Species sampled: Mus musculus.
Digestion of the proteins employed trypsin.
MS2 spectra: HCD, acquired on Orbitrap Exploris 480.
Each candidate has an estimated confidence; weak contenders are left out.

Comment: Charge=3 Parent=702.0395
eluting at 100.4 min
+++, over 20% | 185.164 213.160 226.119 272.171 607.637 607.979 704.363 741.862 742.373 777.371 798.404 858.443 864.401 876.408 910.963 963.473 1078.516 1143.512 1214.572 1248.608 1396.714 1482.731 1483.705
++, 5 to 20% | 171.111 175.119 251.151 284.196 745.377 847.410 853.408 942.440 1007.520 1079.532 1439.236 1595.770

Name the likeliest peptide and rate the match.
{"VLAPQISFGLDVSSEEERK": "90%"}

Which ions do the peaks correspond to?
171.111 [int. GL]; 185.164 [a2]; 213.160 [b2]; 226.119 [int. PQ]; 284.196 [b3]; 607.637 [y16³⁺]; 741.862 [y13²⁺]; 777.371 [y6]; 798.404 [y14²⁺]; 853.408 [y15-H2O²⁺]; 864.401 [y7]; 910.963 [y16²⁺]; 963.473 [y8]; 1078.516 [y9]; 1248.608 [y11]; 1482.731 [y13]; 1595.770 [y14]